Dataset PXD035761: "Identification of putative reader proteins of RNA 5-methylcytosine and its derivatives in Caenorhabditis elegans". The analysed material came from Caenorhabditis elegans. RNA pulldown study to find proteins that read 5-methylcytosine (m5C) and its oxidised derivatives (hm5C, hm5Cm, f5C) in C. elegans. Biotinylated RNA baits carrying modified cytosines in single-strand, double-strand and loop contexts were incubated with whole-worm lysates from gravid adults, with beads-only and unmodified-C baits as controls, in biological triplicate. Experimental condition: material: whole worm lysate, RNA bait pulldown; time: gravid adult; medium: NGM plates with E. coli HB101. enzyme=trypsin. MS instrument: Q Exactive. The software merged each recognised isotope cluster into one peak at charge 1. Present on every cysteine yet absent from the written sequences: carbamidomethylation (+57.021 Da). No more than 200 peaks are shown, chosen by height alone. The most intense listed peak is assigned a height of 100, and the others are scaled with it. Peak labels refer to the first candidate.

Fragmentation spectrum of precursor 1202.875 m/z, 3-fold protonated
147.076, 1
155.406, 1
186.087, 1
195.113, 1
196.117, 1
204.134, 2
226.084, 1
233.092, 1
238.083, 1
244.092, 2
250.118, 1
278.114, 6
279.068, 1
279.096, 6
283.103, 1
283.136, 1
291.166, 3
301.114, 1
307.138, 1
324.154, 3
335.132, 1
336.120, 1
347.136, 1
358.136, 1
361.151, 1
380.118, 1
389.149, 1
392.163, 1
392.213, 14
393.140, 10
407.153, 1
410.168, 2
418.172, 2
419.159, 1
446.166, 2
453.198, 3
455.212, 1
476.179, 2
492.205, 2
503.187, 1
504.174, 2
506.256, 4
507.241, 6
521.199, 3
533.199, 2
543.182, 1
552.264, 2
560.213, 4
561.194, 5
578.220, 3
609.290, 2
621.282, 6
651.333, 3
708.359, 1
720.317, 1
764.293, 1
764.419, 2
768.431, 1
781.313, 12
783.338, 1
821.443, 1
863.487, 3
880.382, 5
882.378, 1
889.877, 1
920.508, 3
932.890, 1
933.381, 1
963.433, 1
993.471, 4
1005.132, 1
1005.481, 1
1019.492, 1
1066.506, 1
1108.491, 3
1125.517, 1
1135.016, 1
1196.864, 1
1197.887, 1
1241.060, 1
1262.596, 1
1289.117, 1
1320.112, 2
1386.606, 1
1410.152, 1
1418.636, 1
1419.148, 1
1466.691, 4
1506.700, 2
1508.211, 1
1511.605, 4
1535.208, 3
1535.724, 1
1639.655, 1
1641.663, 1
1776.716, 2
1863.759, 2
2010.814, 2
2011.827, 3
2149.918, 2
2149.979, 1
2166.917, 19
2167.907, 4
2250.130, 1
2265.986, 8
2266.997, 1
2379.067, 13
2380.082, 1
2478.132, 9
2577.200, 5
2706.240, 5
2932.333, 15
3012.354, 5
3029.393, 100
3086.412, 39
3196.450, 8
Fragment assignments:
int. QG 186.09
int. PP 195.11
y2 204.13
int. DQ 244.09
a3 250.12
b3 278.11
int. YD 279.10
y3 291.17
int. DQG 301.11
int. PPE 324.15
int. GYD 336.12
y4 392.21
b4 393.14
int. YDQ 407.15
int. PPEE 453.20
int. PEEV 455.21
b5-H2O 503.19
b5-NH3 504.17
y5 507.24
b5 521.20
int. PPEEV 552.26
b6-H2O 560.21
b6-NH3 561.19
b6 578.22
y6 621.28
int. PPEEVV 651.33
y7-NH3 764.29
y7 781.31
y8 880.38
y9 993.47
y10 1108.49
p-H2O(3+) 1196.86
b23-H2O(2+) 1241.06
y23(2+) 1289.12
y27-NH3(2+) 1506.70
y13 1511.61
y28-NH3(2+) 1535.21
y14 1639.66
y15 1776.72
y16 1863.76
y17 2010.81
y17 iso1 2011.83
y19 2166.92
y19 iso1 2167.91
y20 2265.99
y20 iso1 2267.00
y21 2379.07
y21 iso1 2380.08
y22 2478.13
y23 2577.20
y24 2706.24
y26 2932.33
y27-NH3 3012.35
y27 3029.39
y28 3086.41
y29-H2O 3196.45
Sequence: GGYDQGPPEEVVLVGVFSHQCQDDIVCNN(+0.98)TSGK
Match probability: 0.65
Not ruled out: GGYDQGPPEEVVLVGVFSHQCQDDIVCN(+0.98)NTSGK (0.35)
The peaks do not settle the modification site.
Taxon: Caenorhabditis elegans
Precursor neutral mass: 3605.603 Da